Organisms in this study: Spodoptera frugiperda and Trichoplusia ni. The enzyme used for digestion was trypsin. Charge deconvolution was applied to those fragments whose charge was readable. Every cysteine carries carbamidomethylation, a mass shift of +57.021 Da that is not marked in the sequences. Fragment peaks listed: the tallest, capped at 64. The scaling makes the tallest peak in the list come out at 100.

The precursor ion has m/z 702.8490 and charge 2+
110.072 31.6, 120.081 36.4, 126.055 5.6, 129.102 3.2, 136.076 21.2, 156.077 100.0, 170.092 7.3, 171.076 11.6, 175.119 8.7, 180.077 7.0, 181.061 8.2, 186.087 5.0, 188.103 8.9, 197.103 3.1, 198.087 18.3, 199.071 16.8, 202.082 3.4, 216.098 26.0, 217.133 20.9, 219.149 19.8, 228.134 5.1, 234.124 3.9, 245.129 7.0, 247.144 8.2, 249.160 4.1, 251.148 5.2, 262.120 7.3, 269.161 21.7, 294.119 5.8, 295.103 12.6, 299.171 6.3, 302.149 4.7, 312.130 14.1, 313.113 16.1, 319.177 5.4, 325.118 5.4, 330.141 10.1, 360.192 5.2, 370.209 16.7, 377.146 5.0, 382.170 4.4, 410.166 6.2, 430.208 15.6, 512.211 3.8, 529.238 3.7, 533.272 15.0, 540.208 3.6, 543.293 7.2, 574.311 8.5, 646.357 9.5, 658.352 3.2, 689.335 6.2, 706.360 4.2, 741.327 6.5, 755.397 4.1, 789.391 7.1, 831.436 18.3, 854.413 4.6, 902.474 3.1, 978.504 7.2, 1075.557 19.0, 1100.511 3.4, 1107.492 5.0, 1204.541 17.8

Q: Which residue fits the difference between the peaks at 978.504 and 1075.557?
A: The observed gap, 97.053, agrees with the residue mass of proline (P), 97.053.

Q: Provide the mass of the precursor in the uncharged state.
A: Multiplying (m/z − 1.00728) by 2 gives a neutral mass of 1403.683 Da.

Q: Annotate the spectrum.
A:
156.077: y1 +H
269.161: y2 +L
370.209: y3 +T
533.272: y4 +Y
646.357: y5 +L
831.436: y7 +GQ
978.504: y8 +F
1075.557: y9 +P
216.098: b2 +QS
330.141: b3 +N
251.148: y2-H2O
198.087: b2-H2O
199.071: b2-NH3
312.130: b3-H2O
313.113: b3-NH3
410.166: b4-NH3
741.327: b7-H2O
854.413: b8-H2O
188.103: a2
302.149: a3
186.087: internal-GQ
202.082: internal-SN
217.133: internal-PF-CO
245.129: internal-PF
299.171: internal-GQL
430.208: internal-PFGQ
543.293: internal-PFGQL
706.360: internal-PFGQLY
110.072: immonium H
120.081: immonium F
136.076: immonium Y

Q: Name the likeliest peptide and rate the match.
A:
#1 QSNPFGQLYTLH - 99%

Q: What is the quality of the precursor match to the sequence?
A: Using the theoretical m/z of 702.8490, one obtains an error of +0.1 ppm.

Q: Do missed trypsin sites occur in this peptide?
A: No.

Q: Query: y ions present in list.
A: y1, y2, y3, y4, y5, y7, y8 and y9.

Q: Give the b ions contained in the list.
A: b2 and b3.